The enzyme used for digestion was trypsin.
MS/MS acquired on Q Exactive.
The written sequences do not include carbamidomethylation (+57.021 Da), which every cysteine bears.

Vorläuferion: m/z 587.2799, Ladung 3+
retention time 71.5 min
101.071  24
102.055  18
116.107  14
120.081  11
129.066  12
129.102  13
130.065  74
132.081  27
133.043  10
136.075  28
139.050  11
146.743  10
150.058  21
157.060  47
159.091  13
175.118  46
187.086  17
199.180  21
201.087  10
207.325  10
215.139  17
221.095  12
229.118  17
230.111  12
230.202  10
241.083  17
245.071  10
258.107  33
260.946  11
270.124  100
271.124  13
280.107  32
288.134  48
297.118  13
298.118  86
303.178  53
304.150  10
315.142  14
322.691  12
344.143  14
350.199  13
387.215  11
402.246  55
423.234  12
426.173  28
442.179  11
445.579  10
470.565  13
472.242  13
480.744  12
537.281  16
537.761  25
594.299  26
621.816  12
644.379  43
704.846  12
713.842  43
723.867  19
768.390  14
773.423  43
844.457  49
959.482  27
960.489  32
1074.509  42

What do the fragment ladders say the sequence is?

The 3+ precursor ion, m/z 587.2799, has neutral mass 1758.818 Da.

The y ions, taken from the C-terminus, build up from water plus a proton (19.018):
y1 175.118: +156.100 = R
y2 303.178: +128.060 = Q
y3 402.246: +99.068 = V
y? 644.379: +242.133 = a gap consistent with E + L/I, or K + N
y? 773.423: +129.044 = E
y? 844.457: +71.034 = A
y? 959.482: +115.025 = D
y? 1074.509: +115.027 = D
End of the y ladder to MH+: 685.32 = a gap that this step does not resolve

What the steps support is [gap 685.32]DDAE[gap 242.133]VQR; they leave the rest open.

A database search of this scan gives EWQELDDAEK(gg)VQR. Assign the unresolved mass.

EWQEL accounts for the 685.32 gap (calc. 685.307).
K(gg) accounts for the 242.133 gap (calc. 242.138).
The whole peptide comes to 1758.817 Da, against 1758.818 measured.

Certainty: 99%
Assignments: 175.12: y1 | 303.18: y2 | 402.25: y3 | 644.38: y4 | 322.69: y4++ | 773.42: y5 | 387.22: y5++ | 844.46: y6 | 959.48: y7 | 1074.51: y8 | 537.76: y8++ | 594.30: y9++ | 713.84: y11-H2O++ | 298.12: b2-H2O | 426.17: b3-H2O | 102.06: a1 | 288.13: a2 | 201.09: AE internal | 229.12: LD internal | 230.11: QE-CO internal | 258.11: QE internal | 315.14: WQ internal | 344.14: LDD internal | 101.07: imm Q | 159.09: imm W | 960.49: y7 13C